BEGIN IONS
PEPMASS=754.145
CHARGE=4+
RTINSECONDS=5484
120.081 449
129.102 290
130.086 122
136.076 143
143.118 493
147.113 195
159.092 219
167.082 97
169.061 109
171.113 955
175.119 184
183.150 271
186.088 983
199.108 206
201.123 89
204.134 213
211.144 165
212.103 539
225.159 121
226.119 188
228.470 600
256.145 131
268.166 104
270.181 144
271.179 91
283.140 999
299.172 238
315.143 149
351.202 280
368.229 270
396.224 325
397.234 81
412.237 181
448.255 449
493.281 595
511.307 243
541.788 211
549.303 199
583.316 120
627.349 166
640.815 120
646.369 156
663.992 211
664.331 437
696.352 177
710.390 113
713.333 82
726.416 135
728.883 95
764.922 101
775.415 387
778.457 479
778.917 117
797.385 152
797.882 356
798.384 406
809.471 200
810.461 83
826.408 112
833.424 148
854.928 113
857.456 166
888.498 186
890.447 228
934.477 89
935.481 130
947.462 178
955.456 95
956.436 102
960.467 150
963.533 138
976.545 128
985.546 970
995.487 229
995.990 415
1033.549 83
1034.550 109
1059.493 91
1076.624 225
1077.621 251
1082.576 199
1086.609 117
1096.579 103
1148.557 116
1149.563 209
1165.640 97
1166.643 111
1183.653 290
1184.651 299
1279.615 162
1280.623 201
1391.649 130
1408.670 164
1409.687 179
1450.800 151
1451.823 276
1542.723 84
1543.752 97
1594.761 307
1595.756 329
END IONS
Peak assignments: y1 +K at 147.113, y5 at 627.349, y6 +V at 726.416, y7 +M at 857.456, y9 +PQ at 1082.576, y9^2 at 541.788, y13^2 at 764.922, y1-H2O at 129.102, y1-NH3 at 130.086, Imm-F at 120.081, Imm-Y at 136.076
Assignment: AAPPTAGSMAIEKYPLVFSPQMVGFYIK
Conf.: about even
Measured neutral mass: 3012.551 Da
Another precursor seems to contribute: ANIPWKVPGLPTPIENMILR/3 at m/z 753.76, with y1 at 175.119, b2 at 186.088, b3 at 299.172, b4 at 396.224, y5 at 646.369, y6 at 775.415, b7 at 809.471, y7 at 888.498, b9 at 963.533, y8 at 985.546, b10 at 1076.624, y10 at 1183.653, y13 at 1450.800

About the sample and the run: Sample origin: Homo sapiens. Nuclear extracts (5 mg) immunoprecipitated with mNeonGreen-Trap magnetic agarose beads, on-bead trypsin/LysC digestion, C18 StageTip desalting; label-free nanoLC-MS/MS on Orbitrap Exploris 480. Sample conditions: strain: HEK-293T; material: nuclear extract; extract: mNeonGreen-Trap immunoprecipitation. Enzymatic digestion was performed using trypsin. Acquisition details: instrument Orbitrap Exploris 480, fragmentation HCD.